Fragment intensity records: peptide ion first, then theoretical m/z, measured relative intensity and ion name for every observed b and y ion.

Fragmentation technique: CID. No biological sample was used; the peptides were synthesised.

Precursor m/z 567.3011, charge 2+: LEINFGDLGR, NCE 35
<pre>
[891.468] 100 [y8]
[517.273] 80 [y5]
[778.384] 69 [y7]
[243.134] 68 [b2]
[664.341] 41 [y6]
[446.238] 38 [y8(2+)]
[617.329] 21 [b5]
[356.218] 18 [b3]
[345.224] 17 [y3]
[470.261] 14 [b4]
[232.140] 10 [y2]
[789.378] 10 [b7]
[460.251] 9 [y4]
[510.759] 3 [y9(2+)]
[674.351] 3 [b6]
[902.462] 3 [b8]
[1020.511] 3 [y9]
[959.483] 2 [b9]
[175.119] 1 [y1]
[389.696] 1 [y7(2+)]
</pre>

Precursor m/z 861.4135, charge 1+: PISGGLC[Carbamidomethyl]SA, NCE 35
<pre>
[651.277] 100 [y7]
[685.334] 70 [b7]
[772.366] 66 [b8]
[525.303] 59 [b6]
[564.245] 23 [y6]
[337.118] 19 [y3]
[412.219] 19 [b5]
[507.223] 19 [y5]
[355.198] 9 [b4]
[764.361] 8 [y8]
[298.176] 5 [b3]
[450.202] 5 [y4]
</pre>

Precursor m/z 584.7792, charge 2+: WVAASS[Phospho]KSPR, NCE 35
<pre>
[442.205] 100 [y8(2+)]
[883.403] 81 [y8]
[491.740] 63 [y9(2+)]
[272.172] 46 [y2]
[286.155] 43 [b2]
[487.299] 43 [y4]
[359.204] 37 [y3]
[812.366] 33 [y7]
[357.192] 32 [b3]
[897.387] 32 [b8]
[428.229] 21 [b4]
[741.329] 18 [y6]
[654.297] 12 [y5]
[810.355] 9 [b7]
[497.723] 8 [b9(2+)]
[175.119] 7 [y1]
[515.261] 7 [b5]
[982.472] 6 [y9]
[994.439] 4 [b9]
[371.168] 3 [y6(2+)]
[406.687] 3 [y7(2+)]
[449.197] 3 [b8(2+)]
[405.681] 2 [b7(2+)]
[682.260] 2 [b6]
[327.652] 1 [y5(2+)]
</pre>

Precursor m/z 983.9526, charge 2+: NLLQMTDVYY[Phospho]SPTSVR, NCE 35
<pre>
[559.320] 100 [y5]
[1052.445] 95 [y8]
[646.352] 68 [y6]
[889.382] 55 [y7]
[1321.553] 41 [b10]
[1367.588] 34 [y11]
[915.460] 33 [b8]
[870.389] 30 [y14(2+)]
[1078.524] 29 [b9]
[1266.540] 27 [y10]
[1151.513] 24 [y9]
[1498.628] 23 [y12]
[816.392] 22 [b7]
[926.931] 17 [y15(2+)]
[1408.585] 17 [b11]
[813.847] 14 [y13(2+)]
[341.218] 9 [b3]
[600.317] 9 [b5]
[684.298] 7 [y11(2+)]
[749.818] 7 [y12(2+)]
[701.365] 6 [b6]
[361.219] 5 [y3]
[469.277] 5 [b4]
[1606.686] 5 [b13]
[1792.786] 5 [b15]
[1626.687] 3 [y13]
[576.260] 2 [y9(2+)]
[1739.771] 2 [y14]
[526.726] 1 [y8(2+)]
[1505.638] 1 [b12]
[1693.718] 1 [b14]
</pre>

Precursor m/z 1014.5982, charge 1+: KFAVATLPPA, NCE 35
<pre>
[731.445] 100 [b7]
[925.551] 9 [b9]
[828.498] 6 [b8]
[517.313] 3 [b5]
[618.361] 2 [b6]
</pre>

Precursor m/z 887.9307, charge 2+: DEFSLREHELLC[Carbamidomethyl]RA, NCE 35
<pre>
[830.417] 100 [y13(2+)]
[765.896] 39 [y12(2+)]
[843.407] 18 [b13(2+)]
[632.355] 13 [y5]
[898.456] 8 [y7]
[1143.506] 8 [b9]
[1027.499] 5 [y8]
[748.362] 4 [b6]
[648.846] 3 [y10(2+)]
[692.362] 3 [y11(2+)]
[761.397] 3 [y6]
[877.405] 3 [b7]
[1014.464] 3 [b8]
[1369.675] 3 [b11]
[519.271] 2 [y4]
[572.257] 2 [b9(2+)]
[628.799] 2 [b10(2+)]
[685.341] 2 [b11(2+)]
[765.356] 2 [b12(2+)]
[1256.591] 2 [b10]
[592.261] 1 [b5]
</pre>

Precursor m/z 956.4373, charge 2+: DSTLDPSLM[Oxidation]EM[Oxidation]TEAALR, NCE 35
<pre>
[690.828] 100 [y12(2+)]
[1380.650] 69 [y12]
[748.342] 25 [y13(2+)]
[1083.481] 18 [y9]
[1495.677] 16 [y13]
[532.225] 15 [b5]
[855.408] 13 [y15(2+)]
[804.884] 11 [y14(2+)]
[829.394] 10 [b8]
[936.445] 10 [y8]
[660.367] 9 [y6]
[430.277] 7 [y4]
[807.403] 7 [y7]
[1196.565] 6 [y10]
[359.240] 5 [y3]
[559.320] 5 [y5]
[1283.597] 5 [y11]
[417.198] 4 [b4]
[716.310] 4 [b7]
[976.429] 4 [b9]
[1482.597] 4 [b13]
[1553.635] 4 [b14]
[1737.756] 4 [b16]
[898.924] 3 [y16(2+)]
[1624.672] 3 [b15]
[288.203] 2 [y2]
[304.114] 2 [b3]
[542.244] 2 [y9(2+)]
[598.786] 2 [y10(2+)]
[629.278] 2 [b6]
[642.302] 2 [y11(2+)]
[1105.472] 2 [b10]
[1252.507] 2 [b11]
[1353.555] 2 [b12]
[1608.761] 2 [y14]
[468.726] 1 [y8(2+)]
</pre>

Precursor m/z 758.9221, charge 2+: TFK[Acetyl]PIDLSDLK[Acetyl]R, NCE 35
<pre>
[1098.615] 100 [y9]
[634.864] 48 [y10(2+)]
[419.229] 23 [b3]
[660.367] 8 [y5]
[888.479] 7 [y7]
[773.452] 6 [y6]
[573.336] 3 [y4]
[629.366] 3 [b5]
[744.393] 3 [b6]
[857.477] 3 [b7]
[1268.721] 3 [y10]
[458.309] 2 [y3]
[944.509] 2 [b8]
[1059.536] 2 [b9]
[1342.725] 2 [b11]
[345.224] 1 [y2]
[549.811] 1 [y9(2+)]
[1001.563] 1 [y8]
</pre>

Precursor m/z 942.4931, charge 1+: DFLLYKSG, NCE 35
<pre>
[867.461] 100 [b7]
[652.334] 77 [b5]
[489.271] 55 [b4]
[376.187] 53 [b3]
[827.466] 28 [y7]
[454.230] 25 [y4]
[567.314] 13 [y5]
[291.166] 12 [y3]
[780.429] 6 [b6]
[680.398] 5 [y6]
[263.103] 4 [b2]
</pre>

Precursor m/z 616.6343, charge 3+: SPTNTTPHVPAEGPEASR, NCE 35
<pre>
[457.222] 100 [y9(2+)]
[913.437] 97 [y9]
[418.698] 74 [b8(2+)]
[468.233] 61 [b9(2+)]
[935.458] 42 [b9]
[832.405] 30 [y16(2+)]
[506.757] 20 [y10(2+)]
[781.882] 19 [y15(2+)]
[836.390] 15 [b8]
[745.348] 14 [y7]
[559.283] 11 [y5]
[674.336] 8 [y13(2+)]
[724.860] 8 [y14(2+)]
[816.385] 8 [y8]
[837.392] 8 [b17(2+)]
[333.188] 6 [y3]
[575.286] 6 [y11(2+)]
[623.812] 6 [y12(2+)]
[400.183] 4 [b4]
[602.278] 4 [b6]
[645.310] 4 [b13(2+)]
[308.656] 3 [y6(2+)]
[501.230] 3 [b5]
[516.759] 3 [b10(2+)]
[552.278] 3 [b11(2+)]
[758.357] 3 [b15(2+)]
[185.092] 2 [b2]
[280.145] 2 [y5(2+)]
[1012.506] 2 [y10]
[262.151] 1 [y2]
[286.140] 1 [b3]
[462.231] 1 [y4]
[693.836] 1 [b14(2+)]
[699.331] 1 [b7]
</pre>

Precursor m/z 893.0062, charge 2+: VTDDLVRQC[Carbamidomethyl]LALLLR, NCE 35
<pre>
[735.435] 100 [y12(2+)]
[677.921] 97 [y11(2+)]
[1610.893] 18 [b14]
[986.582] 16 [y8]
[858.523] 11 [y7]
[1384.725] 10 [b12]
[792.948] 9 [y13(2+)]
[799.431] 9 [b7]
[843.472] 8 [y14(2+)]
[1271.641] 8 [b11]
[1497.809] 7 [b13]
[585.408] 6 [y5]
[698.492] 6 [y6]
[749.408] 6 [b13(2+)]
[514.371] 5 [y4]
[643.330] 5 [b6]
[401.287] 4 [y3]
[544.261] 4 [b5]
[571.845] 4 [y9(2+)]
[805.950] 4 [b14(2+)]
[1200.604] 4 [b10]
[600.806] 3 [b10(2+)]
[621.379] 3 [y10(2+)]
[636.324] 3 [b11(2+)]
[692.866] 3 [b12(2+)]
[927.489] 3 [b8]
[1087.520] 3 [b9]
[288.203] 2 [y2]
[431.177] 2 [b4]
[1241.751] 2 [y10]
[316.150] 1 [b3]
[400.219] 1 [b7(2+)]
[1142.683] 1 [y9]
</pre>

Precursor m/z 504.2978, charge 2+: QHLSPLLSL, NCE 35
<pre>
[438.751] 100 [b8(2+)]
[789.462] 74 [b7]
[219.134] 44 [y2]
[395.235] 15 [b7(2+)]
[542.355] 12 [y5]
[876.494] 12 [b8]
[676.378] 11 [b6]
[466.241] 9 [b4]
[332.218] 6 [y3]
[379.209] 4 [b3]
[629.387] 3 [y6]
[440.269] 2 [y8(2+)]
</pre>

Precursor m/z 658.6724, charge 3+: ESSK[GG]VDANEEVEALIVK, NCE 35
<pre>
[672.429] 100 [y6]
[771.497] 72 [y7]
[543.386] 39 [y5]
[900.540] 39 [y8]
[359.265] 23 [y3]
[714.883] 23 [y13(2+)]
[472.349] 22 [y4]
[879.468] 20 [y15(2+)]
[572.316] 16 [y10(2+)]
[602.260] 16 [b10(2+)]
[607.835] 15 [y11(2+)]
[645.320] 13 [b5]
[864.918] 12 [b15(2+)]
[914.452] 12 [b16(2+)]
[246.181] 11 [y2]
[808.376] 11 [b14(2+)]
[386.252] 10 [y7(2+)]
[1029.583] 8 [y9]
[515.295] 7 [y9(2+)]
[537.739] 7 [b9(2+)]
[716.315] 7 [b12(2+)]
[751.834] 7 [b13(2+)]
[473.217] 6 [b8(2+)]
[835.952] 6 [y14(2+)]
[450.774] 5 [y8(2+)]
[760.347] 5 [b6]
[831.384] 4 [b7]
[546.252] 3 [b4]
[945.427] 3 [b8]
[336.718] 2 [y6(2+)]
[380.677] 2 [b6(2+)]
[651.794] 2 [b11(2+)]
[665.348] 2 [y12(2+)]
[922.984] 2 [y16(2+)]
[1074.470] 2 [b9]
[1203.512] 2 [b10]
[1143.626] 1 [y10]
</pre>

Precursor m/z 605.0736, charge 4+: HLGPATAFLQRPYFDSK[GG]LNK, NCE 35
<pre>
[755.394] 100 [y11(2+)]
[811.936] 77 [y12(2+)]
[590.649] 60 [y13(3+)]
[648.346] 44 [b7]
[596.833] 28 [b11(2+)]
[885.470] 27 [y13(2+)]
[795.415] 24 [b8]
[577.309] 20 [b6]
[691.365] 19 [y10(2+)]
[723.048] 18 [y18(3+)]
[541.626] 16 [y12(3+)]
[757.727] 15 [b19(3+)]
[920.989] 12 [y14(2+)]
[476.262] 10 [b5]
[726.891] 10 [b13(2+)]
[454.753] 9 [b9(2+)]
[703.410] 9 [y5]
[398.211] 8 [b8(2+)]
[614.328] 8 [y14(3+)]
[857.939] 8 [b15(2+)]
[818.437] 7 [y6]
[324.677] 6 [b7(2+)]
[352.208] 6 [y5(2+)]
[374.240] 6 [y3]
[503.932] 6 [y11(3+)]
[719.713] 6 [b18(3+)]
[800.425] 6 [b14(2+)]
[261.156] 5 [y2]
[483.256] 5 [y7(2+)]
[572.295] 5 [b15(3+)]
[616.378] 5 [y4]
[671.690] 5 [y16(3+)]
[760.743] 5 [y19(3+)]
[251.150] 4 [b2]
[518.782] 4 [b10(2+)]
[533.953] 4 [b14(3+)]
[564.788] 4 [y8(2+)]
[704.041] 4 [y17(3+)]
[409.722] 3 [y6(2+)]
[461.246] 3 [y10(3+)]
[484.930] 3 [b13(3+)]
[965.505] 3 [y7]
[289.158] 2 [b6(2+)]
[308.172] 2 [b3]
[613.314] 2 [y9(2+)]
[971.513] 2 [y15(2+)]
[376.861] 1 [y8(3+)]
[901.455] 1 [b16(2+)]
[908.499] 1 [b9]
</pre>